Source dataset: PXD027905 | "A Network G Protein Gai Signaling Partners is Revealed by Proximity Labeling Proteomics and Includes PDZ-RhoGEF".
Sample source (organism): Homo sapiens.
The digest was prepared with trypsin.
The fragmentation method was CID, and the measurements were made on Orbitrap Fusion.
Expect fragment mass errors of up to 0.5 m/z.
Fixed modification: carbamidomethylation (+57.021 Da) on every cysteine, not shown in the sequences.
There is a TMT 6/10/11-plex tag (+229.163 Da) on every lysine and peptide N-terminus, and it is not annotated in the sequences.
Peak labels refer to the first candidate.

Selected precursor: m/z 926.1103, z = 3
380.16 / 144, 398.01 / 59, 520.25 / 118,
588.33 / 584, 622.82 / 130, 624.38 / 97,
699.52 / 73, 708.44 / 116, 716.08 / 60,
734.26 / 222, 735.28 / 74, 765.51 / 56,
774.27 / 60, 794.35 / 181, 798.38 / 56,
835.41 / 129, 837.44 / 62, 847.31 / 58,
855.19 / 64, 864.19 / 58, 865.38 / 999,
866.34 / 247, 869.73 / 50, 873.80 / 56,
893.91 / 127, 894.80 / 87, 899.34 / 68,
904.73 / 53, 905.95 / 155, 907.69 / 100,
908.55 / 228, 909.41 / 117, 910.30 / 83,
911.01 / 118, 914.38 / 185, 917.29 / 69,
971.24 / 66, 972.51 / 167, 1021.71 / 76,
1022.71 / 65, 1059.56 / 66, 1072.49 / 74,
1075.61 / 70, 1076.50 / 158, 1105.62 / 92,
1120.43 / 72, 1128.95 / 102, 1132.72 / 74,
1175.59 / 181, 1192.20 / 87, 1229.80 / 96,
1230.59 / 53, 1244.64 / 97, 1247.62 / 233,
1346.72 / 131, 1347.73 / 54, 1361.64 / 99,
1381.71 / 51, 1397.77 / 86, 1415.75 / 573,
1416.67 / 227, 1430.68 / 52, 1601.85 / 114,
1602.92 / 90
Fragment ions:
520.25  y6
734.26  y8
835.41  y9
972.51  y10
1059.56  y11
1247.62  y13
624.38  y13++
1346.72  y14
1415.75  y15
708.44  y15++
1601.85  y17
794.35  b5
865.38  b6
1076.50  b8
1175.59  b9
588.33  b9++
1361.64  b11
1430.68  b12
765.51  b13++
1128.95  b20++
1229.80  b23++
699.52  y15-H2O++
847.31  b6-H2O
1244.64  b10-H2O
893.91  b16-H2O++
1192.20  b22-H2O++
837.44  a6
735.28  y8 iso1
866.34  b6 iso1
1347.73  y14 iso1
1416.67  y15 iso1
1602.92  y17 iso1
Proposed sequence: MSGECAPNVSVS[-18.0106]VSTSHTTISGGGSR
Assignment confidence: leaning, 70%
Could also be: MSGECAPNVS[-18.0106]VSVSTSHTTISGGGSR, doubtful, 20%
The fragments leave the site open.
Taxon: Homo sapiens
Neutral mass: 2775.309 Da